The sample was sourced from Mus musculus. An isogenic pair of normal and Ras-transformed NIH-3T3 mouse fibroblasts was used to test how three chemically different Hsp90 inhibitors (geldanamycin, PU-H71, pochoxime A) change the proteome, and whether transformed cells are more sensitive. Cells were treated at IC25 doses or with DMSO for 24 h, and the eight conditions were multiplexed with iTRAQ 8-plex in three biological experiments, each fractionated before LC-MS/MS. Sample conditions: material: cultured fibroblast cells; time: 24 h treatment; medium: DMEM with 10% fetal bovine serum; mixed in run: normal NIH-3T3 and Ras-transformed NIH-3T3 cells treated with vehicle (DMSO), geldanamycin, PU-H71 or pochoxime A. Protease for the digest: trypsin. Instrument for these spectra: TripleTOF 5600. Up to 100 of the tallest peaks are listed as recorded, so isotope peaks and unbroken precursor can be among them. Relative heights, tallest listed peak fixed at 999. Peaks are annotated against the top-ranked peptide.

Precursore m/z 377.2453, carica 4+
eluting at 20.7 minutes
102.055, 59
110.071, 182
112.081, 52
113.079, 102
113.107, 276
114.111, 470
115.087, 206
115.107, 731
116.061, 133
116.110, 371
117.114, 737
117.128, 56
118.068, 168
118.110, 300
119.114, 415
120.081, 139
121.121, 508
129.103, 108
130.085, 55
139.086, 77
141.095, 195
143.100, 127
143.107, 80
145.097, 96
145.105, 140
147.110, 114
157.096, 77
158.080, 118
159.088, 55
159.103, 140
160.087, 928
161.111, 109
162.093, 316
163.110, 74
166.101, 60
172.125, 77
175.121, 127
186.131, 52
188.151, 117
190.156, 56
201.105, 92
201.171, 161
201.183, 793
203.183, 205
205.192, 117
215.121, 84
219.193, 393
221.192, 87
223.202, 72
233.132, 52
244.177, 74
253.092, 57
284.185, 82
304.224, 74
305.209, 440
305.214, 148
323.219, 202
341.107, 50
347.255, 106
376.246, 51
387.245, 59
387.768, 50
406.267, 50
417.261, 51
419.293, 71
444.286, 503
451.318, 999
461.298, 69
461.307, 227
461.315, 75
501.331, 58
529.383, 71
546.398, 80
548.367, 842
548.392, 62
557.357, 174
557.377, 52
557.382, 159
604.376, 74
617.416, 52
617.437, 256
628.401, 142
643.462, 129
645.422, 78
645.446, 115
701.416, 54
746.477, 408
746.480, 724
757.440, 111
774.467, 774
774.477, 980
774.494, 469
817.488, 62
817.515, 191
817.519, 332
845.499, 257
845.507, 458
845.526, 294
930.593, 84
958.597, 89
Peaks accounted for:
451.318  y(1)
774.477  b(4)
548.367  y(2)
117.114  reporter ion
115.107  reporter ion
746.480  a(4)
121.121  reporter ion
114.111  reporter ion
845.507  b(5)
119.114  reporter ion
116.110  reporter ion
817.519  a(5)
118.110  reporter ion
113.107  reporter ion
617.437  a(3)
323.219  b(3)²⁺
305.214  tag ion
628.401  b(3)-NH3
645.446  b(3)
757.440  b(4)-NH3
958.597  b(6)
546.398  a(2)
461.315  b(1)
102.055  Imm-E
557.377  b(2)-NH3
Hits:
1. [iTRAQ8plex]-RLAEALPK[iTRAQ8plex] (99%)
Modifications: an iTRAQ 8-plex tag on the N-terminus and an iTRAQ 8-plex tag on K8 | Share of listed intensity explained: 44% | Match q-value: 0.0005 | Source protein: Transcription factor BTF3 (Btf3, Q64152) | Residues: 162-169 | Residues the ladder does not order: L2-A3